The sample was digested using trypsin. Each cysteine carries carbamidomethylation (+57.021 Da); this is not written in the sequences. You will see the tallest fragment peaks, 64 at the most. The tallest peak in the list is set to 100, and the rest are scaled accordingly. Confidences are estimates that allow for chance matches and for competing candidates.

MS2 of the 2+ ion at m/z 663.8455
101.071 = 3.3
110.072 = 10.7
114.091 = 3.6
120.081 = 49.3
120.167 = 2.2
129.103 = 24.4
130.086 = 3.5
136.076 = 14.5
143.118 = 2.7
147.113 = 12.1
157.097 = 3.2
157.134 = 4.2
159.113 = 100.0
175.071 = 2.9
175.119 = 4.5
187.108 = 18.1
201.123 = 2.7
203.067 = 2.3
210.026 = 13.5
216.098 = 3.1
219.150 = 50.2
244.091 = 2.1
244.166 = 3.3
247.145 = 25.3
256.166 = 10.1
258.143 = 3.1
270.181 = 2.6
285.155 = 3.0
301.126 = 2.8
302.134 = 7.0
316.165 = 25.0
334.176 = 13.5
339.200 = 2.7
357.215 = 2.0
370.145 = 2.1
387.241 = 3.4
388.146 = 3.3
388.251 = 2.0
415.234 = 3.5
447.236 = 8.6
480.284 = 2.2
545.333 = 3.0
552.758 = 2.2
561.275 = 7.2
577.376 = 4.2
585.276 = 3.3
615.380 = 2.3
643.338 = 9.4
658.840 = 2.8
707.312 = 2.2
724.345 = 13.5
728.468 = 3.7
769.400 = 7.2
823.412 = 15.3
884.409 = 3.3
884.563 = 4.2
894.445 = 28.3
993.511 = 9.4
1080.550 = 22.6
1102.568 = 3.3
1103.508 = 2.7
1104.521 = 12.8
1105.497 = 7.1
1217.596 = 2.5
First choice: VFSVAVYNHYK
Confidence: very strong
Molecular formula: C64H91N15O16
Monoisotopic mass: 1325.6768 Da
Backbone bonds with an ion: 8 of 10
Species: Helicobacter pylori
Neutral mass: 1325.676 Da
Order not fixed by the main ion series: V1-F2, H9-Y10
Fragment annotation:
m/z 110.07: Imm-H
m/z 120.08: Imm-F
m/z 129.10: y1-H2O
m/z 130.09: y1-NH3
m/z 136.08: Imm-Y
m/z 147.11: y1
m/z 159.11: internal SV-CO
m/z 187.11: internal SV
m/z 219.15: a2
m/z 247.15: b2
m/z 258.14: internal SVA
m/z 270.18: internal VAV
m/z 316.17: b3-H2O
m/z 334.18: b3
m/z 357.22: internal SVAV
m/z 415.23: b4-H2O
m/z 447.24: y3
m/z 561.28: y4
m/z 707.31: y5-NH3
m/z 724.35: y5
m/z 823.41: y6
m/z 894.45: y7
m/z 993.51: y8
m/z 1080.55: y9